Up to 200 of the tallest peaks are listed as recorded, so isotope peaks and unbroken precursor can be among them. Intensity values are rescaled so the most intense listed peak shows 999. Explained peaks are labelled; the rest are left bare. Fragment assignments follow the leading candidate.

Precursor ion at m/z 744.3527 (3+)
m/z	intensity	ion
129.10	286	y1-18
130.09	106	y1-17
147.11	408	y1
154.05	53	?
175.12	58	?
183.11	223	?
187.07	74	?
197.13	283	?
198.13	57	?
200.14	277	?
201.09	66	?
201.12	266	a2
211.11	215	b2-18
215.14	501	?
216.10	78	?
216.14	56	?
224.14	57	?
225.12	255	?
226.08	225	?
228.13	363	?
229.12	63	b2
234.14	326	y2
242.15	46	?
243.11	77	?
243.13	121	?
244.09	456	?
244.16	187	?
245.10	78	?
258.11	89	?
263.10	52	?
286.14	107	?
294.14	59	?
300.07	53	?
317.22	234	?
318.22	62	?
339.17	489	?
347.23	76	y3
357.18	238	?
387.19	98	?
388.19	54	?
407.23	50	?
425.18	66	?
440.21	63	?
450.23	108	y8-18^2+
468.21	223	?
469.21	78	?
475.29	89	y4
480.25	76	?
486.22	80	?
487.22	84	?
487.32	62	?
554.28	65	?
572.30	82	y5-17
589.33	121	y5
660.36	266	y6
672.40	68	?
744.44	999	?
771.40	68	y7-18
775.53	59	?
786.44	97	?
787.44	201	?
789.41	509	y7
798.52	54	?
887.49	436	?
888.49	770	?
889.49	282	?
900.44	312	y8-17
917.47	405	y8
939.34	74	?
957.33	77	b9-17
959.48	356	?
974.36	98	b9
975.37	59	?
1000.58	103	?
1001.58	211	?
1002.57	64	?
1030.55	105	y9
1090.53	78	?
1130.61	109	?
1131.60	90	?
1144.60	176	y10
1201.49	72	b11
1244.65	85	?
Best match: EVDTNNDGEINIQEANQISK, probability 99%
Chemical formula: C90H147N27O39
Cleavages seen: 12 of 19
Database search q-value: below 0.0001
Protein: JmjC domain-containing protein (TRIADDRAFT_63974, B3RX21)
Residues: 350-369
Measured neutral mass: 2230.036 Da
Stretches of unproven order: E1-V2, D3-E9
Likely also present: ELNEITNNAGLAVK (2+, m/z 743.40): b2 243.13, y3 317.22, b3 357.18, b4 486.22, y5 487.32, y7 672.40, y9 887.49, y10 1000.58

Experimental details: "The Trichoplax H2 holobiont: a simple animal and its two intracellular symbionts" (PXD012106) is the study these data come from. The sample under study is from Trichoplax sp. H2. The sample: material: whole animals. Digestion of the proteins employed trypsin. Instrument used: Q Exactive. Fragmentation used: HCD.